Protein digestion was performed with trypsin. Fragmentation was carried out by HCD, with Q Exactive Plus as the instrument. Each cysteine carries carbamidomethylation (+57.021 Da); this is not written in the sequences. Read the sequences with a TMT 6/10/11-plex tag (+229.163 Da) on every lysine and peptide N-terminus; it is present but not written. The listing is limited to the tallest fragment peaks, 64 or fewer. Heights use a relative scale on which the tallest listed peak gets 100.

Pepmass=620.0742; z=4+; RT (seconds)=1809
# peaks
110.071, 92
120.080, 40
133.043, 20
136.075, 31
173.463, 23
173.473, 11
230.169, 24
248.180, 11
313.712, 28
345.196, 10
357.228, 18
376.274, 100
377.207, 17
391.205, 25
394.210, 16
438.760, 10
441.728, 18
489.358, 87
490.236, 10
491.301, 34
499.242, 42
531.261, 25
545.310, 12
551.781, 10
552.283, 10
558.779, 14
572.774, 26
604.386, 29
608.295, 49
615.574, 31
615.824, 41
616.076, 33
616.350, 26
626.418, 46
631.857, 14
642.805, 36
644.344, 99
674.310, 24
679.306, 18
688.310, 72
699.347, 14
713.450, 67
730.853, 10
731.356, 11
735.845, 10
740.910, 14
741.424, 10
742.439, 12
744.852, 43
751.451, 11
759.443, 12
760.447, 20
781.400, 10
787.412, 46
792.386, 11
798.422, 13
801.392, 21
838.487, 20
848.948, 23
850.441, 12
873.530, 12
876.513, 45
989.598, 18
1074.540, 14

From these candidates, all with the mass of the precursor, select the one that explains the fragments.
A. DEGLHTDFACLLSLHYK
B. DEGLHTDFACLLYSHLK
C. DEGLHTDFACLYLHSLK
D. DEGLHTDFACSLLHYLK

B, i.e. DEGLHTDFACLLYSHLK. How many b and y ions match? 20 for A, 25 for B, 20 for C and 16 for D.

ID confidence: secure, 99%
Ions assigned: y1 376.274, b4 644.344, imm. H 110.071, y2 489.358, b10++ 688.310, y4 713.450, b9++ 608.295, y3 626.418, y5 876.513, b11++ 744.852, b7++ 499.242, prec-NH3++++ 615.824, imm. F 120.080, prec-NH3++++ isotope 616.076, prec-H2O++++ 615.574, imm. Y 136.075, y3++ 313.712, a4 616.350, b8++ 572.774, b3 531.261, b5++ 391.205, intact tag 230.169, y12++ 848.948, b12++ 801.392, imm. C(cam) 133.043, y6 989.598, b10-H2O++ 679.306, b6++ 441.728, y4++ 357.228, y10++ 740.910, y8++ 631.857, y11++ 798.422, b12-H2O++ 792.386, b1 345.196, y5++ 438.760, b5 781.400, b11-H2O++ 735.845, b7-H2O++ 490.236